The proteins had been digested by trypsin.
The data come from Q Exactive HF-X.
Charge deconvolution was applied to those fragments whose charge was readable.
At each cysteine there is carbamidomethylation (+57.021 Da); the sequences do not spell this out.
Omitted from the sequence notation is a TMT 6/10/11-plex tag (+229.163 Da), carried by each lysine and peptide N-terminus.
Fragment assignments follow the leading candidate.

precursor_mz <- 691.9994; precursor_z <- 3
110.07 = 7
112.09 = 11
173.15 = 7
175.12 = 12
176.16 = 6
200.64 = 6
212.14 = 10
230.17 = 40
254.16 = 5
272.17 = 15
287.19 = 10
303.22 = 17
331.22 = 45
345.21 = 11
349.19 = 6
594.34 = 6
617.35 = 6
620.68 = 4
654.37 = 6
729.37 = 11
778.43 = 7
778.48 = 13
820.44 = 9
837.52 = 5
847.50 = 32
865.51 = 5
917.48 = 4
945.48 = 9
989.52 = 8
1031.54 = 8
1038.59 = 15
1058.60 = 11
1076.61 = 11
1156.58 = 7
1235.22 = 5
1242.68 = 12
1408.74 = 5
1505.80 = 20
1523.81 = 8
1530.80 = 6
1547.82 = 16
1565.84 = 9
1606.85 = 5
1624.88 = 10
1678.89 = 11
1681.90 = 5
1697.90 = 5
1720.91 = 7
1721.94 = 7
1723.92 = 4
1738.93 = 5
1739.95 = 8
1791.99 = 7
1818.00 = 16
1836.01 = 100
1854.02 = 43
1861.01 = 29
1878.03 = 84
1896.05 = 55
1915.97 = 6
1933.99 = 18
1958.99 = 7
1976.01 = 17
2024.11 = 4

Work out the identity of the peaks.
{"112.09": "imm(R-NH3)", "175.12": "y1+", "230.17": "cleaved tag", "254.16": "y2-H2O+", "272.17": "y2+", "303.22": "a1+", "331.22": "b1+", "654.37": "y5+", "778.48": "b5+", "820.44": "y7-H3PO4+", "847.50": "b6-H3PO4+", "917.48": "a6+", "945.48": "b6+", "1031.54": "y9-H3PO4+", "1058.60": "b8-H3PO4+", "1156.58": "b8+"}

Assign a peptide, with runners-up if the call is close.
{"TPPPRS(+79.97)PNPS(+79.97)PERPR": 0.99}

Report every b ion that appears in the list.
b1, b5, b6 and b8.